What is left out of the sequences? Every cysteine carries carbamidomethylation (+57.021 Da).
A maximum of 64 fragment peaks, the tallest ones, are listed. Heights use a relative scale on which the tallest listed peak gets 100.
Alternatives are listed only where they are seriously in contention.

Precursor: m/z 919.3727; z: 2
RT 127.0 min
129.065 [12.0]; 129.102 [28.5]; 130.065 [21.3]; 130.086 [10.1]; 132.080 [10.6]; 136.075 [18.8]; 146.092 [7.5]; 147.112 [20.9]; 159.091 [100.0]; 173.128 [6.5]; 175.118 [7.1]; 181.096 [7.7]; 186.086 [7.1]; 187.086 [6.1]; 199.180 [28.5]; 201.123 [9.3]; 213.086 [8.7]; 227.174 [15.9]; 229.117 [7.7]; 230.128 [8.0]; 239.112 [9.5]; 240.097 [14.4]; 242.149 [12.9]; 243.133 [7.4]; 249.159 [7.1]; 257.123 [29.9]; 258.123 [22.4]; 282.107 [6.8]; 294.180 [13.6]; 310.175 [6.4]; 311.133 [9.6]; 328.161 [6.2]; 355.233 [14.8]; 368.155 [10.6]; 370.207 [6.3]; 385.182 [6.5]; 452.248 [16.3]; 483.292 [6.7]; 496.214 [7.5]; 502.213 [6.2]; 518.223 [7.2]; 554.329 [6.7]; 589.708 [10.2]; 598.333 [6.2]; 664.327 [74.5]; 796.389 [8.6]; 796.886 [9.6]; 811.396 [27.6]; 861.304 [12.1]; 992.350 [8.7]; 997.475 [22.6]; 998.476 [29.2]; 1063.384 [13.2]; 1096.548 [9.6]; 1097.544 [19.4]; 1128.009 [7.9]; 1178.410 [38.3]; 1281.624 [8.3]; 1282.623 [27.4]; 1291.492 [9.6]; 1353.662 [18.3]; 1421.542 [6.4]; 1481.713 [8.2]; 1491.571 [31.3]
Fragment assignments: 502.213 b4, 861.304 b7 +EDD, 992.350 b8 +M, 1063.384 b9 +A, 1178.410 b10 +D, 589.708 b10++, 1291.492 b11 +L, 1491.571 b13 +EA, 159.091 immonium W
Likeliest peptide: KEEDEDDMADLEAWAA 90%
Molecular formula: C76H112N18O33S | Calculated monoisotopic mass: 1836.7360 Da | Precursor error: -2.8 ppm | Intensity explained: 23% | Cleavages seen: 7 of 15 | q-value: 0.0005 | Source protein: Charged multivesicular body protein 4c-like (chmp4ba, A0A671UQ97) | Species: Sparus aurata | Measured neutral mass: 1836.731 Da | Peptide ends: one end was not made by the enzyme | Order not fixed by the main ion series: K1-D4, E5-D7, E12-A13, W14-A16

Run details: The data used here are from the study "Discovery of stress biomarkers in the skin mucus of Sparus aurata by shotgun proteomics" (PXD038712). The sample analysed here came from Sparus aurata. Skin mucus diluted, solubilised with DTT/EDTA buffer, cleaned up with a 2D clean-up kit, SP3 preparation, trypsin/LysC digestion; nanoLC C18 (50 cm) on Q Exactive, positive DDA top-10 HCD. Experimental condition: material: skin mucus; treatment: hypoxia. The peptides come from proteins digested with trypsin. Data acquired on Q Exactive.